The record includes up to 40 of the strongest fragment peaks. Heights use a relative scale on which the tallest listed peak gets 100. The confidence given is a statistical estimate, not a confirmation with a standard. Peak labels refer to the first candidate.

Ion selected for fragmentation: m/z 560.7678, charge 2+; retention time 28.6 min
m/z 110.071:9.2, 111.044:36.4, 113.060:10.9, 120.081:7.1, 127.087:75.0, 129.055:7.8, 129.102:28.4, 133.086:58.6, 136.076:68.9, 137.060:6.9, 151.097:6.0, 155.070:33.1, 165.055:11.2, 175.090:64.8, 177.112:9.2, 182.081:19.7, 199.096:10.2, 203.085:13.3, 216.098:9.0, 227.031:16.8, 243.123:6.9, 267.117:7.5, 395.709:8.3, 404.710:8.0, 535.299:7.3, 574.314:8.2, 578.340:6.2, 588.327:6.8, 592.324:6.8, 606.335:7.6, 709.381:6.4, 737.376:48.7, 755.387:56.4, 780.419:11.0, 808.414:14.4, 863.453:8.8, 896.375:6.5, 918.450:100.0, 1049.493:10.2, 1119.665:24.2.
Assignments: 182.081 y1 +Y | 755.387 y6 | 918.450 y7 +Y | 1049.493 y8 +M | 203.085 b2 +AM | 737.376 b6 | 808.414 b7 +A | 404.710 b7^2 | 395.709 b7-H2O^2 | 175.090 a2 | 709.381 a6 | 780.419 a7 | 535.299 internal YSRK | 136.076 imm Y
ID: AMYSRKAMY (0.99)
Modifications: none | Elemental formula: C49H77N13O13S2 | Calculated mass: 1119.5205 Da | Mass error: +0.5 ppm | Explained intensity: 51% | Bond coverage: 6 of 8 | Source protein: Large ribosomal subunit protein eL6 (RPL6, Q02878) | Position in protein: 61-69 | Protein's organism: Homo sapiens | Measured neutral mass: 1119.521 Da | Order not shown by the fragments: S4-K6

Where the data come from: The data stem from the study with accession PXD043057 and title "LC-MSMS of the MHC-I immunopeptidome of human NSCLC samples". Organism(s): Homo sapiens. Recorded for this sample: material: lung tumor tissue; clinical group: non-small cell lung carcinoma; extract: MHC class I immunoprecipitation (W6/32), eluted peptides. The peptides went into the measurement without being digested by a protease. Instrument: orbitrap.